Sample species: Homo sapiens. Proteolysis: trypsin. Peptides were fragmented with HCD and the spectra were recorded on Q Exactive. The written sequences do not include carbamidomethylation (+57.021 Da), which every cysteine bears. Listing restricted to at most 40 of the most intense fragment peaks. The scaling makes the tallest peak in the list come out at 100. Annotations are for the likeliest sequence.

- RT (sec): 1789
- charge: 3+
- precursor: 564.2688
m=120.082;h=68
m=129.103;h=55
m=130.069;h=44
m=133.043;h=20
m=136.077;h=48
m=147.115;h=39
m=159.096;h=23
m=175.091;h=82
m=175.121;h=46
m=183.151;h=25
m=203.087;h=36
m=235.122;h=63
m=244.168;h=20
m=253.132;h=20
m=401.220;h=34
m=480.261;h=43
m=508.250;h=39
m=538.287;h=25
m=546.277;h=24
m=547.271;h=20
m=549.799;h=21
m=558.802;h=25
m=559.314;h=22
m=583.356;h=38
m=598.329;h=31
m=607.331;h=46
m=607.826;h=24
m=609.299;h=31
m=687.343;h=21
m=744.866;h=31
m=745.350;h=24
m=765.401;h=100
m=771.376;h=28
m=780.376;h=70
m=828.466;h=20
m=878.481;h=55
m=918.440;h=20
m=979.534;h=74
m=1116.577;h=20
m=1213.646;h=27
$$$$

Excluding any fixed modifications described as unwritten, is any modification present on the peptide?
No, there is none to report.

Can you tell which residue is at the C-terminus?
R, arginine.

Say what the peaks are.
175.121 y1 +R, 480.261 y4 +FGT, 609.299 y5 +E, 765.401 y7 +GV, 878.481 y8 +I, 979.534 y9 +T, 1116.577 y10 +H, 558.802 y10(2+), 1213.646 y11 +P, 607.331 y11(2+), 687.343 y12(2+) +C, 744.866 y13(2+) +D, 780.376 y14(2+) +A, 203.087 b2 +MA, 549.799 y10-H2O(2+), 598.329 y11-H2O(2+), 771.376 y14-H2O(2+), 175.091 a2, 235.122 internal-PH, 120.082 imm F, 133.043 imm C(cam)

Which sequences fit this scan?
MADCPHTIGVEFGTR (99%)

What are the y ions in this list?
y1, y4, y5, y7, y8, y9, y10, y11, y12, y13 and y14.